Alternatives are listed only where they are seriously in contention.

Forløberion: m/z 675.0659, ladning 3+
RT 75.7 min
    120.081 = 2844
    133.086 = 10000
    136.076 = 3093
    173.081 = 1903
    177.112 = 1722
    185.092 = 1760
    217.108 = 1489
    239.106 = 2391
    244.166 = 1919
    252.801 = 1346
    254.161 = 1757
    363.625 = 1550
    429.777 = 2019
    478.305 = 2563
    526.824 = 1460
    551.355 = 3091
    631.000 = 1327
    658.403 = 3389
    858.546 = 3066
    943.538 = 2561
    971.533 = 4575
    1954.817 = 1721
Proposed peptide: PRPPPLPSEPPPPLPPLPK (0.90)
Modified residues: none; Theoretical neutral mass: 2022.1666 Da; Precursor mass error: +4.6 ppm; Matched intensity: 49%; Cleavages seen: 7 of 18; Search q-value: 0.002; Source protein: Cyclin-T1 (CCNT1, O60563); Residues: 708-726; Precursor neutral mass: 2022.176 Da; Residues the ladder does not order: P1-R2, P3-L6, P7-E9, P12-L14, P15-L17, P18-K19
Assignments: 244.17 -> y2, 551.36 -> y5, 858.55 -> y8, 429.78 -> y8++, 478.31 -> y9++, 526.82 -> y10++, 254.16 -> b2, 658.40 -> b6, 971.53 -> b9, 943.54 -> a9, 185.09 -> int(PS)

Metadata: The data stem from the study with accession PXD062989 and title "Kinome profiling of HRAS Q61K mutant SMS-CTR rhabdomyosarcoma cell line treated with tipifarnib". The analysed material came from Homo sapiens. Conditions of this sample: strain: SMS-CTR; material: rhabdomyosarcoma cell line; genotype: HRAS Q61K mutant; extract: multiplexed kinase inhibitor bead enrichment. Enzyme: trypsin. Run on Q Exactive HF, fragmented with HCD.